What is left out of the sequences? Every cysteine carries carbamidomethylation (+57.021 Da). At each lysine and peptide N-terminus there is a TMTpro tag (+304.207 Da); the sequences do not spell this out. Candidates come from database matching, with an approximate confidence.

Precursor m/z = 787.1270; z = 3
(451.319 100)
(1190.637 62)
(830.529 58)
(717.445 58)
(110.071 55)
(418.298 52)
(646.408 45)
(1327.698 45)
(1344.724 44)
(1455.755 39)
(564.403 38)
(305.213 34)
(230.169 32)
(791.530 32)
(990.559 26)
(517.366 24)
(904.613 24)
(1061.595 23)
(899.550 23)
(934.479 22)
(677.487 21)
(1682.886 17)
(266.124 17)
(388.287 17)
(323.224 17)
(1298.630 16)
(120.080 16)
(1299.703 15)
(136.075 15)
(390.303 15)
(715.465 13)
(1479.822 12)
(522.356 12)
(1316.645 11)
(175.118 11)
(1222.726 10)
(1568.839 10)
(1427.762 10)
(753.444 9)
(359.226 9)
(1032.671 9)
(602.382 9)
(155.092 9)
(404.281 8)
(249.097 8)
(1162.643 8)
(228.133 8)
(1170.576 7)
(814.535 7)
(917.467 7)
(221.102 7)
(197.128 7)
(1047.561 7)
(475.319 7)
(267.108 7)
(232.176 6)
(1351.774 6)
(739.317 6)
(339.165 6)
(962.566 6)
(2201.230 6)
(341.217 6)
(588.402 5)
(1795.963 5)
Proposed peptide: LVEALCAEHQINLIK - secure, 99%
Chemical formula: C93[13C]14H181N23[15N]4O29S
Precursor error: +0.1 ppm
Explained intensity: 69%
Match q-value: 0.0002
Precursor neutral mass: 2358.359 Da
Fragment assignments: 451.319 (y1), 564.403 (y2), 677.487 (y3), 791.530 (y4), 904.613 (y5), 1032.671 (y6), 418.298 (b1), 517.366 (b2), 646.408 (b3), 717.445 (b4), 830.529 (b5), 990.559 (b6), 1061.595 (b7), 1190.637 (b8), 1327.698 (b9), 1455.755 (b10), 1568.839 (b11), 1682.886 (b12), 1795.963 (b13), 390.303 (a1), 962.566 (a6), 1162.643 (a8), 1299.703 (a9), 1427.762 (a10), 228.133 (internal-IN), 249.097 (internal-EH-H2O), 266.124 (internal-HQ), 267.108 (internal-EH), 341.217 (internal-INL), 110.071 (immonium H), 305.213 (whole tag)
Probably mixed in: LPSIVVEPTEAGAVESGELR (3+), giving 175.118 (y1), 602.382 (b3), 715.465 (b4), 814.535 (b5), 917.467 (y9)

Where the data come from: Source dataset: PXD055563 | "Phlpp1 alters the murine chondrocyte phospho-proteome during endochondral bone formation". Material from Mus musculus was analysed. Sample conditions: material: chondrocytes; extract: total protein (unenriched); fraction: 01. Cleavage enzyme: trypsin. Measured on Orbitrap Fusion Lumos.